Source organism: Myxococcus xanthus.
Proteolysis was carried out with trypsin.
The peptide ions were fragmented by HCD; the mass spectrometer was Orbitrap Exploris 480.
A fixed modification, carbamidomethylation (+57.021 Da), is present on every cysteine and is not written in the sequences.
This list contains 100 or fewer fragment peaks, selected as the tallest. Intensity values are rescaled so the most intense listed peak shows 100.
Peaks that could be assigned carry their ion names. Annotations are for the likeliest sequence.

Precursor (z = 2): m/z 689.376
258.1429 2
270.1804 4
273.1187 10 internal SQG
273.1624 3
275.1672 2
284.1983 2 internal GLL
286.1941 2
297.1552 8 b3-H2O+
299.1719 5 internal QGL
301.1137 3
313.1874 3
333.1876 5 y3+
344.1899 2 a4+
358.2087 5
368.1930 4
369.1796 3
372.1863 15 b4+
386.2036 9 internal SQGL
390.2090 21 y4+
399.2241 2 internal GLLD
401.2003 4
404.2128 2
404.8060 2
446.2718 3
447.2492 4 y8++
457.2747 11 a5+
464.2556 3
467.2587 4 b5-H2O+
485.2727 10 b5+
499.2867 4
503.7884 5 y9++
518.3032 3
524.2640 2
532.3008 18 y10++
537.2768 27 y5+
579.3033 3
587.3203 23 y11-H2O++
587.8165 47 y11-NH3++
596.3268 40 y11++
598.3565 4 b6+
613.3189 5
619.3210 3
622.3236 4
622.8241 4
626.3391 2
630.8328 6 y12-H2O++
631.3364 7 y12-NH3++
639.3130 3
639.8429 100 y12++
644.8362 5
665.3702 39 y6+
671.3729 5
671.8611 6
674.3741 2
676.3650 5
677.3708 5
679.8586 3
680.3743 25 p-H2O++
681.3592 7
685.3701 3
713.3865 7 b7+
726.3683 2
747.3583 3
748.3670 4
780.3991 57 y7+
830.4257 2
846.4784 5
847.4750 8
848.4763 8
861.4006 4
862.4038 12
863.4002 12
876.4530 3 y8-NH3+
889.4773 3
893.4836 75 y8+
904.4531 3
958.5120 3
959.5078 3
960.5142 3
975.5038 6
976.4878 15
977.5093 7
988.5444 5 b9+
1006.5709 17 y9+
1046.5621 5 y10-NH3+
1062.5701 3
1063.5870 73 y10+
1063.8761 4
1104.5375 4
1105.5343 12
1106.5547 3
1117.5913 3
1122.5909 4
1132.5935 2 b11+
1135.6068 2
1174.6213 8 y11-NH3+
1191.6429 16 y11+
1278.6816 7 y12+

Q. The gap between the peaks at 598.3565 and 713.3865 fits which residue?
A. The peaks are 115.0300 apart, matching aspartate (D) with residue mass 115.0269.

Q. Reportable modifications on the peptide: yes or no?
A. No modifications to list.

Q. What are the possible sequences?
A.
1. VSQGLLDKFGSAR 0.99
Likely interfering peptide: TGIELNDADALSR, 2+, precursor 687.84. Ions: b4+ = 401.2003 | y4+ = 446.2718 | y7+ = 747.3583 | y8+ = 861.4006